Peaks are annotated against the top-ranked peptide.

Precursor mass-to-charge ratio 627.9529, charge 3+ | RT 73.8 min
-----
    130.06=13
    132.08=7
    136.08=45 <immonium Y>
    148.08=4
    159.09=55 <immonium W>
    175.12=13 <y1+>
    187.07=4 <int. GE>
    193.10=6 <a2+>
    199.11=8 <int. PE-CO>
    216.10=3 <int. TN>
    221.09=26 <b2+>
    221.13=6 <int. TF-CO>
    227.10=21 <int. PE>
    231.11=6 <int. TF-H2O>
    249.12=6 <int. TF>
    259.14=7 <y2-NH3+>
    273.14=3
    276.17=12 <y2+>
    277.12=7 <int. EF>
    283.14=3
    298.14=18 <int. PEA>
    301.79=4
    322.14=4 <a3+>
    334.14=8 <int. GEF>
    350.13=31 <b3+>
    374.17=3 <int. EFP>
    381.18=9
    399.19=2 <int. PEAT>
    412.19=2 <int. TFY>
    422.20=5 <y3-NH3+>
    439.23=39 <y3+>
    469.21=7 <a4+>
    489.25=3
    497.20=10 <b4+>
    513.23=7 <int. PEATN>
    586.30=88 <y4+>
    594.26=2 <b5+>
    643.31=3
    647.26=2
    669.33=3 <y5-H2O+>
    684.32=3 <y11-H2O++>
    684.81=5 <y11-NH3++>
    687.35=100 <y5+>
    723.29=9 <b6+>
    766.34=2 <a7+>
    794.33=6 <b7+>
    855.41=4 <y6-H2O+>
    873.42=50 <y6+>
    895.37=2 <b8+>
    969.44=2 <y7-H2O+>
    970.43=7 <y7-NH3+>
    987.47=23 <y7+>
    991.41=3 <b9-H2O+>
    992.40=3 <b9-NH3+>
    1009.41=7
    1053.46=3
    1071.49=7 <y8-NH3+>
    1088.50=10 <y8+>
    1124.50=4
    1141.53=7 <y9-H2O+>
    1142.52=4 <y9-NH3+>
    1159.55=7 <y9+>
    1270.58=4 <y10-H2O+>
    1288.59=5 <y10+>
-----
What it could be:
* YGEFPEATNWTFYTR	99%
Mods: none
Calculated mass: 1880.8370 Da
Bond coverage: 13 of 14
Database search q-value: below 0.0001
Taxon: Sordaria macrospora
Observed mass: 1880.837 Da
Order not fixed by the main ion series: Y1-G2

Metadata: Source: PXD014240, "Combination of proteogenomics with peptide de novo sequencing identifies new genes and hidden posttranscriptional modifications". organism=Sordaria macrospora. enzyme=trypsin.